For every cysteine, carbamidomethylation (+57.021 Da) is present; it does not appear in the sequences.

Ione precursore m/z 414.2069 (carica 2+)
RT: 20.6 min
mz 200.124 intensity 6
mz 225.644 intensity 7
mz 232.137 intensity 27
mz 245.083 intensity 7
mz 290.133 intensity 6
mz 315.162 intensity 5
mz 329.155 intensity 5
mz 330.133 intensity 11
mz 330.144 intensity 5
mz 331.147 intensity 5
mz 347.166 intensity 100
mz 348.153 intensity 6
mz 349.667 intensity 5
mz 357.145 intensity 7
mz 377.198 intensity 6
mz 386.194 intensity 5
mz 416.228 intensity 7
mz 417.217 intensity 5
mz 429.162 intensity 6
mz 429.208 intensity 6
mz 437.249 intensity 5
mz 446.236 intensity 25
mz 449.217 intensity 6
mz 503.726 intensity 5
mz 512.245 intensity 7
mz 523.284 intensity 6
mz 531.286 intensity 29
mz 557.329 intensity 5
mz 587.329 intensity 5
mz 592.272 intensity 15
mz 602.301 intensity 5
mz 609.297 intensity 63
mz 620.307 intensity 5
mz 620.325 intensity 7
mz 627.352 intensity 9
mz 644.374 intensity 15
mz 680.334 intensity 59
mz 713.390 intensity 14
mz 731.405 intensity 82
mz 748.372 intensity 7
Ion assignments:
232.137	y2
347.166	y3
446.236	y4
609.297	y5
680.334	y6
329.155	y3-H2O
330.144	y3-NH3
429.208	y4-NH3
592.272	y5-NH3
ID: FAYVN(deam)GR
Estimated probability: 98%
Elemental formula: C38H54N10O11 | Mass error: +2.3 ppm | Bond coverage: 5 of 6 | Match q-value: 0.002 | Source protein: Probable branched-chain-amino-acid aminotransferase (CCNA_01818, A0A0H3CAD9)

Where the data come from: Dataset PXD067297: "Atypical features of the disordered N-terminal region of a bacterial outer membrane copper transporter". Sample species: Caulobacter vibrioides NA1000. The protein sample was treated with trypsin for digestion. Data were collected on timsTOF Pro.